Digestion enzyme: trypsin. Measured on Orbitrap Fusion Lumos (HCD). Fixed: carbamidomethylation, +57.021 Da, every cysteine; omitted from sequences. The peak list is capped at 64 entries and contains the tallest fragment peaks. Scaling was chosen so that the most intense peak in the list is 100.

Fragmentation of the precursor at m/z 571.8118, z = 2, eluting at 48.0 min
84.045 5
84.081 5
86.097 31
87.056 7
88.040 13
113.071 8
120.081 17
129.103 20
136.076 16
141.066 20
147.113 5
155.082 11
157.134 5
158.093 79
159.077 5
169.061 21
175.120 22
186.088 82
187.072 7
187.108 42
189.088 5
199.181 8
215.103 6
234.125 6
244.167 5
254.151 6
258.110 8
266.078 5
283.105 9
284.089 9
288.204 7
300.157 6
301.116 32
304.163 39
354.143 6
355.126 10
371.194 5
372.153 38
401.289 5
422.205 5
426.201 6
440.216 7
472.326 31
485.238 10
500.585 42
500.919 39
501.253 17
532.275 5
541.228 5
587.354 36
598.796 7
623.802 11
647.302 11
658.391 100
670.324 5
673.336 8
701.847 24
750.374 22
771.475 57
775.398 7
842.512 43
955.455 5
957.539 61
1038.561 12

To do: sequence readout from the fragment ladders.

With a charge of 2+, the precursor at m/z 571.8118 amounts to 1141.609 Da as a neutral molecule.

Beginning at water plus a proton (19.018), read the y ions from the C-terminus:
y1 175.120: +156.102 = R
y2 288.204: +113.084 = L/I
y3 401.289: +113.085 = L/I
y4 472.326: +71.037 = A
y5 587.354: +115.028 = D
y6 658.391: +71.037 = A
y7 771.475: +113.084 = L/I
y8 842.512: +71.037 = A
y9 957.539: +115.027 = D
From the last y ion to the whole peptide (MH+): 185.08 = possibly A + N, or G + Q

b fragments, read from the N-terminus, starting with one proton (1.007):
b2 186.088: +185.081 = possibly A + N, or G + Q
b3 301.116: +115.028 = D
b4 372.153: +71.037 = A
b5 485.238: +113.085 = L/I

What the steps support is [185.081 Da]DALADALLR; they leave the rest open. Any L could be I.

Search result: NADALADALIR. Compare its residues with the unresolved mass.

185.081 = NA (calculated 185.080)
The whole peptide comes to 1141.609 Da, against 1141.609 measured.

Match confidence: almost certain
Assignments:
658.391: y6
186.088: b2
158.093: a2
957.539: y9
771.475: y7
842.512: y8
372.153: b4
587.354: y5
301.116: b3
472.326: y4
86.097: imm L/I
175.120: y1
169.061: b2-NH3
88.040: imm D
355.126: b4-NH3
485.238: b5
284.089: b3-NH3
283.105: b3-H2O
258.110: int(ADA)
288.204: y2
187.072: int(AD)
87.056: a1
300.157: int(DAL)
354.143: b4-H2O
401.289: y3
159.077: int(AD-CO)
371.194: int(ADAL)